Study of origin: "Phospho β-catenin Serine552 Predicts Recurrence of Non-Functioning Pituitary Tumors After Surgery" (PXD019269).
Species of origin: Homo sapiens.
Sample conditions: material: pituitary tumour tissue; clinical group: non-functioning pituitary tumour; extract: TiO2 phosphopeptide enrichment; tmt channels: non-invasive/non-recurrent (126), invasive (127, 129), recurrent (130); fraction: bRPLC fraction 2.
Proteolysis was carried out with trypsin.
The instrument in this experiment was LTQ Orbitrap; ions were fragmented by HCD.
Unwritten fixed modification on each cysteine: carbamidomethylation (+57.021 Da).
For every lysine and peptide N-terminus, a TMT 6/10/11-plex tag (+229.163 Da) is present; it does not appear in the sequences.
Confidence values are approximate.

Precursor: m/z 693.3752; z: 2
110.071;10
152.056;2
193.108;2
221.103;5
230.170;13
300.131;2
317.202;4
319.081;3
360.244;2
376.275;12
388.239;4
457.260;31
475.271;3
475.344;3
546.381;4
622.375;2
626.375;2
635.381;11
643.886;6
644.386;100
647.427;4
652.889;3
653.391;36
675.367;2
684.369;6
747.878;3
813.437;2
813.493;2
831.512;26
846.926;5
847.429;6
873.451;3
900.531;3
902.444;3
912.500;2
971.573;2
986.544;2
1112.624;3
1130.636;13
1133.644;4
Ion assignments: y1 at 376.28, y2 at 475.34, y3 at 546.38, y4 at 647.43, y6 at 831.51, b1 at 317.20, b2 at 388.24, y7-H3PO4 at 900.53, y8-H3PO4 at 971.57, b3-H3PO4 at 457.26, b8-H3PO4 at 912.50, a2 at 360.24, prec-H3PO4^2 at 644.39, prec-H2O^2 at 684.37, whole tag at 230.17
ID: SAS[+79.9663]PSTAVK, 95%
Chemical formula: C51[13C]8H103N12[15N]2O21P
Precursor error: -0.8 ppm
Backbone bonds with an ion: 7 of 8
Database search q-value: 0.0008
Protein match: Mitochondria-eating protein (SPATA18, Q8TC71)
Position in protein: 274-282
Taxon: Homo sapiens
Stretches of unproven order: P4-S5